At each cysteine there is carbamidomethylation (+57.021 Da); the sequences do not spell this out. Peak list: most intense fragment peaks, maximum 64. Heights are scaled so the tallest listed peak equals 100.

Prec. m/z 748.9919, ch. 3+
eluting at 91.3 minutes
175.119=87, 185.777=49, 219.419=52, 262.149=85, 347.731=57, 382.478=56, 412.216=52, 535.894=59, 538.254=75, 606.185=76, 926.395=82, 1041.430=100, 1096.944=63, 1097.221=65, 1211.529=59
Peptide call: CSEDNPLFAGIDCEVFESR (confidence 90%)
Modifications: only the fixed ones
Elemental formula: C94H141N25O35S2
Backbone bonds with an ion: 7 of 18
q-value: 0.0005
Source protein: Sarcoplasmic/endoplasmic reticulum calcium ATPase 3 (ATP2A3, Q93084)
Protein positions: 876-894
Measured neutral mass: 2243.954 Da
Stretches of unproven order: C1-N5, P6-A9, G10-I11, C13-V15, F16-E17
Peak identities: 175.119: y(1), 262.149: y(2), 538.254: y(4), 606.185: b(5), 926.395: y(7), 1041.430: y(8), 1211.529: y(10)

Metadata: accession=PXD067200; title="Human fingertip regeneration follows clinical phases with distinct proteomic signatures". The biological material was derived from Homo sapiens. Human fingertip amputations were treated with a silicone finger cap with a reservoir from which wound fluid was collected at regular intervals during regeneration. Wound fluid proteomes were profiled by gel-based LC-MS/MS to characterize four clinically defined regeneration phases (coagulation, hypergranulation, proliferation, epithelialization). Each wound fluid sample was separated on a gel and cut into several regions that were measured separately. Conditions of this sample: material: wound fluid; clinical group: fingertip amputation wound; treatment: silicone finger cap. The protein sample was treated with trypsin for digestion. Data acquired on Q Exactive HF.